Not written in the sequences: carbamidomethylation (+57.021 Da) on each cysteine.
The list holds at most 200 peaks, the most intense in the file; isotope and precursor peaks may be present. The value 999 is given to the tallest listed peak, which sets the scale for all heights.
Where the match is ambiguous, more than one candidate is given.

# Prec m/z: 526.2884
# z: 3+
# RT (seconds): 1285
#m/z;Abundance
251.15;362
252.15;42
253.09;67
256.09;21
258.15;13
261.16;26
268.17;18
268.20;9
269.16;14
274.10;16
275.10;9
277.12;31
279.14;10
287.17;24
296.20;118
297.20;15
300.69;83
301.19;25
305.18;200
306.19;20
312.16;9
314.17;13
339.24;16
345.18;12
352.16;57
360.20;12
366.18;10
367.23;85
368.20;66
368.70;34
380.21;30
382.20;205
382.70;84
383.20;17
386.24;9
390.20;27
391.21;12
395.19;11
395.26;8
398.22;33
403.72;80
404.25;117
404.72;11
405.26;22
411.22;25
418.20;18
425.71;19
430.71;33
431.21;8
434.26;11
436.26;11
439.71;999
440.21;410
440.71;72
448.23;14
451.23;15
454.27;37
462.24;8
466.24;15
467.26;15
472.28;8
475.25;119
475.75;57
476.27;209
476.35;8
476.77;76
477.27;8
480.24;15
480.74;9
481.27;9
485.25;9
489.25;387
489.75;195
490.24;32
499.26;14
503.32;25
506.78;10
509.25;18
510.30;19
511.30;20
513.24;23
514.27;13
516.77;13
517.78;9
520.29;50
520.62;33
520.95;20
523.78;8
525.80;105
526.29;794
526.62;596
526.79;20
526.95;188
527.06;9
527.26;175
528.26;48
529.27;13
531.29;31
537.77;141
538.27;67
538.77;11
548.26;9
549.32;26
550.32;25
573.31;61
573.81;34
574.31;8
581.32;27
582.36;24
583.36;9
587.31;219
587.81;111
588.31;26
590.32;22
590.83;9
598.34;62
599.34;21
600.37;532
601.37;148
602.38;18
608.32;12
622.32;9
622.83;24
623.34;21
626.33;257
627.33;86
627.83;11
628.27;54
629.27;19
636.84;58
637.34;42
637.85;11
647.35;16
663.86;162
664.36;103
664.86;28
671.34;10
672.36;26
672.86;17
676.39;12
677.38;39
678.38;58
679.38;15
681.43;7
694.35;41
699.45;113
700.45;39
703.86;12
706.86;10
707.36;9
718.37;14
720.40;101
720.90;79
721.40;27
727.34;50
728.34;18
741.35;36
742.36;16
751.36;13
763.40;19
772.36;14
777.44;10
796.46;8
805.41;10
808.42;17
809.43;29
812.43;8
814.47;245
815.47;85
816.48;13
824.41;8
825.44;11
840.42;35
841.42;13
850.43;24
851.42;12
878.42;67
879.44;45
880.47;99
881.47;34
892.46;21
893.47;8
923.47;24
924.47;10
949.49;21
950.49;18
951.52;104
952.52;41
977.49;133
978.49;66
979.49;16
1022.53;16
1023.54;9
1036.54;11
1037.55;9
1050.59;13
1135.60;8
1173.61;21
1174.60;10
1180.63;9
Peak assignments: b2 = 251.15, b2 M+1 = 252.15, HD internal = 253.09, VAS internal = 258.15, LF internal = 261.16, FE internal = 277.12, y3-H2O = 287.17, VPV internal = 296.20, VPV internal M+1 = 297.20, y6++ = 300.69, y6++ M+1 = 301.19, y3 = 305.18, y3 M+1 = 306.19, DVP internal = 312.16, VHD internal = 352.16, EVH internal = 366.18, PVVA internal = 367.23, b3-H2O = 380.21, b6++ = 382.20, b6++ M+1 = 382.70, b6++ M+2 = 383.20, y4-H2O = 386.24, LFE internal = 390.20, LFE internal M+1 = 391.21, VPVV internal = 395.26, b3 = 398.22, y4 = 404.25, y4 M+1 = 405.26, DVPV internal = 411.22, b7-H2O++ = 430.71, b7-H2O++ M+1 = 431.21, b7++ = 439.71, b7++ M+1 = 440.21, b7++ M+2 = 440.71, VHDV internal = 451.23, PVVAS internal = 454.27, y9-H2O++ = 467.26, y9++ = 476.27, y9++ M+1 = 476.77, y9++ M+2 = 477.27, b8-H2O++ = 480.24, b8-H2O++ M+1 = 480.74, b8++ = 489.25, b8++ M+1 = 489.75, b8++ M+2 = 490.24, y5 = 503.32, b4-H2O = 509.25, FEVH internal = 513.24, parent-H2O+++ = 520.29, parent-H2O+++ M+1 = 520.62, parent-H2O+++ M+2 = 520.95, parent+++ = 526.29, parent+++ M+1 = 526.62, parent+++ M+2 = 526.95, b9++ = 537.77, b9++ M+1 = 538.27, b9++ M+2 = 538.77, y6-H2O = 582.36, y6-H2O M+1 = 583.36, b10++ = 587.31, b10++ M+1 = 587.81, b10++ M+2 = 588.31, y11++ = 590.32, y11++ M+1 = 590.83, a5 = 598.34, a5 M+1 = 599.34, y6 = 600.37, y6 M+1 = 601.37, y6 M+2 = 602.38, b5-H2O = 608.32, b5 = 626.33, b5 M+1 = 627.33, b11++ = 636.84, b11++ M+1 = 637.34, b11++ M+2 = 637.85, y12++ = 663.86, y12++ M+1 = 664.36, y12++ M+2 = 664.86, b12++ = 672.36, b12++ M+1 = 672.86, y7-H2O = 681.43, y7 = 699.45, y7 M+1 = 700.45, y13++ = 720.40, y13++ M+1 = 720.90, y13++ M+2 = 721.40, y8-H2O = 796.46, y8 = 814.47, y8 M+1 = 815.47, y8 M+2 = 816.48, b7 = 878.42, a8 = 949.49, a8 M+1 = 950.49, b8 = 977.49, b8 M+1 = 978.49, b8 M+2 = 979.49, y10 = 1050.59, b10 = 1173.61
Proposed sequence: HLFEVHDVPVVASK (firm)
Elemental formula: C73H113N19O20; Calculated monoisotopic mass: 1575.8409 Da; Intensity explained: 79%; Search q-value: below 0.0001; Protein: Serine/threonine protein kinase (MXAN_1892, Q1DB36); Protein positions: 253-266; Measured neutral mass: 1575.843 Da; Residues the ladder does not order: S13-K14

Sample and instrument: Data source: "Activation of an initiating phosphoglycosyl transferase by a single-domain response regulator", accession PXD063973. Sample: Myxococcus xanthus DK 1622. Sample details: strain: DK1622 background; material: cells. Protein cleavage by trypsin. Recorded with HCD fragmentation (instrument: Orbitrap Exploris 480).